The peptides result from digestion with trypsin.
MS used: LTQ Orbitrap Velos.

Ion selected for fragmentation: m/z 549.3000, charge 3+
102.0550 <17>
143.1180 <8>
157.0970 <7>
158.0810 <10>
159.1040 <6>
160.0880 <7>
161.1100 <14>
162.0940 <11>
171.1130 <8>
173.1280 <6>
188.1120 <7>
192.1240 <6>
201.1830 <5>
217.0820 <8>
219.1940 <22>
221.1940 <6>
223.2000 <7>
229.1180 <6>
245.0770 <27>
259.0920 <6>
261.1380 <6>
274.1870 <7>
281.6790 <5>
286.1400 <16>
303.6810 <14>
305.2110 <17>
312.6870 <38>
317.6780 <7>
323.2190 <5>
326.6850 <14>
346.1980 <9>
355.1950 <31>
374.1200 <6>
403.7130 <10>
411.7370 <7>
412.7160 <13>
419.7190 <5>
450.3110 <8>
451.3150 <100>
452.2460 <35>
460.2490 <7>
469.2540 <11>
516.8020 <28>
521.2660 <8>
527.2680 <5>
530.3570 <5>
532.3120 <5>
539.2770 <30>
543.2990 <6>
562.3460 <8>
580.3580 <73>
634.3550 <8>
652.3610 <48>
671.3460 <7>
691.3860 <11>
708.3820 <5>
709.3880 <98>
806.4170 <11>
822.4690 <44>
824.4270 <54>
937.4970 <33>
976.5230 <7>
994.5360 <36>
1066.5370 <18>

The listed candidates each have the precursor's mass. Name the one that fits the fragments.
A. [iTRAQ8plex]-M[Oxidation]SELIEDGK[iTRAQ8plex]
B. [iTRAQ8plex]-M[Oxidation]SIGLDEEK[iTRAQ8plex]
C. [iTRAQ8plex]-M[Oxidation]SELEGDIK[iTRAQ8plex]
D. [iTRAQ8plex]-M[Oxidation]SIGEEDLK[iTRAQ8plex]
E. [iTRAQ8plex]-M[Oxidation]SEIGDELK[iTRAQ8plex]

B = [iTRAQ8plex]-M[Oxidation]SIGLDEEK[iTRAQ8plex]. Matching the b and y ions to the spectrum gives 3 for A, 13 for B, 3 for C, 8 for D and 3 for E.

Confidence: high
Ions assigned: 451.3150 y1 | 709.3880 b4 | 580.3580 y2 | 824.4270 y4 | 652.3610 b3 | 822.4690 b5 | 994.5360 y6 | 452.2460 b1 | 937.4970 b6 | 539.2770 b2 | 245.0770 int DE | 1066.5370 b7 | 305.2110 tag ion | 102.0550 immonium E | 286.1400 int GLD | 412.7160 y4²⁺ | 691.3860 y3-H2O | 806.4170 y4-H2O | 469.2540 y5²⁺ | 403.7130 y4-H2O²⁺ | 346.1980 y3-H2O²⁺ | 171.1130 int IG | 521.2660 b2-H2O | 143.1180 int IG-CO | 217.0820 int DE-CO | 562.3460 y2-H2O | 634.3550 b3-H2O | 976.5230 y6-H2O | 460.2490 y5-H2O²⁺ | 259.0920 int EE | 374.1200 int DEE | 543.2990 p-H2O³⁺ | 229.1180 int LD | 281.6790 y2-H2O²⁺